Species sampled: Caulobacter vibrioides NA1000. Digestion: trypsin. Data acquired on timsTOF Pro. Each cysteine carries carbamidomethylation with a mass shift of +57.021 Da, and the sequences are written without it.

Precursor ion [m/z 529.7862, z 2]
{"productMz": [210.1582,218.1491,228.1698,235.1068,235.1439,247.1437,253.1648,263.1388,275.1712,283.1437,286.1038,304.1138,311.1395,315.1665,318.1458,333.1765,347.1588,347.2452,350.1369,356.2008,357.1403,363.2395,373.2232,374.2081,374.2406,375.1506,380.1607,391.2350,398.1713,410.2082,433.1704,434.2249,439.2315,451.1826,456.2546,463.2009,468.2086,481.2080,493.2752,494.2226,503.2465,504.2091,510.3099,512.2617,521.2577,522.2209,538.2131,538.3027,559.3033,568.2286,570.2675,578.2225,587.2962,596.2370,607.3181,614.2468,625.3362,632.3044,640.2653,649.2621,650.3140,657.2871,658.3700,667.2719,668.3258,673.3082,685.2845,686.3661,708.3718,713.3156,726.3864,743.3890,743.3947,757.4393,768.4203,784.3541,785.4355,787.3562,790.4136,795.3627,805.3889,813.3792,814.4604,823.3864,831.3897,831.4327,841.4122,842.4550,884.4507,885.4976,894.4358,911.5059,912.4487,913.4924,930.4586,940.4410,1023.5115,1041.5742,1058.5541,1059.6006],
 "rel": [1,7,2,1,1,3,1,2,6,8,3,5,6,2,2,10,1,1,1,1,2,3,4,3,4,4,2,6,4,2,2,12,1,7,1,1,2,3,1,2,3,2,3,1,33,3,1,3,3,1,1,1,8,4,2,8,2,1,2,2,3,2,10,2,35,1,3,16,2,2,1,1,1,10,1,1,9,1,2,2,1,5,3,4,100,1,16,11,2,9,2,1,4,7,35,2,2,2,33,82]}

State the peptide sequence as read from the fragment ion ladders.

The precursor ion (m/z 529.7862, charge 2+) has a neutral mass of 1057.558 Da.

y ions, from the C-terminus, starting at water plus a proton (19.018):
y2 218.1491: +199.1313 = a gap that may be A + K (this step gives no order)
y3 333.1765: +115.0274 = D
y4 434.2249: +101.0484 = T
y5 521.2577: +87.0328 = S
y6 668.3258: +147.0681 = F
y7 831.3897: +163.0639 = Y
y8 930.4586: +99.0689 = V
How far from the last y ion to MH+? 128.11 = K

Take a proton (1.007) as the start and read the b series from the N-terminus:
b2 228.1698: +227.1625 = a gap that may be K + V (this step gives no order)
b3 391.2350: +163.0652 = Y
b4 538.3027: +147.0677 = F
b5 625.3362: +87.0335 = S
b6 726.3864: +101.0502 = T
b7 841.4122: +115.0258 = D
b8 912.4487: +71.0365 = A
MH+ - H2O - last b ion: 128.11 = K

The peptide assignment is KVYFSTDAK, for which the calculated mass is 1057.544 Da.

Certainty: probable, 90%
Annotated peaks:
- 218.15: y2+
- 333.18: y3+
- 434.22: y4+
- 521.26: y5+
- 668.33: y6+
- 831.39: y7+
- 930.46: y8+
- 228.17: b2+
- 391.24: b3+
- 538.30: b4+
- 625.34: b5+
- 726.39: b6+
- 841.41: b7+
- 912.45: b8+
- 315.17: y3-H2O+
- 503.25: y5-H2O+
- 650.31: y6-H2O+
- 813.38: y7-H2O+
- 210.16: b2-H2O+
- 373.22: b3-H2O+
- 374.21: b3-NH3+
- 708.37: b6-H2O+
- 894.44: b8-H2O+
- 363.24: a3+
- 510.31: a4+
- 884.45: a8+
- 1058.55: precursor+
- 235.11: internal-FS
- 235.14: internal-VY-CO
- 263.14: internal-VY
- 283.14: internal-YF-CO
- 286.10: internal-STD-H2O
- 304.11: internal-STD
- 311.14: internal-YF
- 375.15: internal-STDA
- 380.16: internal-YFS-H2O
- 398.17: internal-YFS
- 410.21: internal-VYF
- 451.18: internal-FSTD
Probable second peptide in the scan: LREGMVVGAK, 2+, precursor 530.30. Ions: y3+ 275.17, y4+ 374.24, b4+ 456.25, b5+ 587.30, b6+ 686.37, b7+ 785.44, y8+ 790.41, b8+ 842.46, b9+ 913.49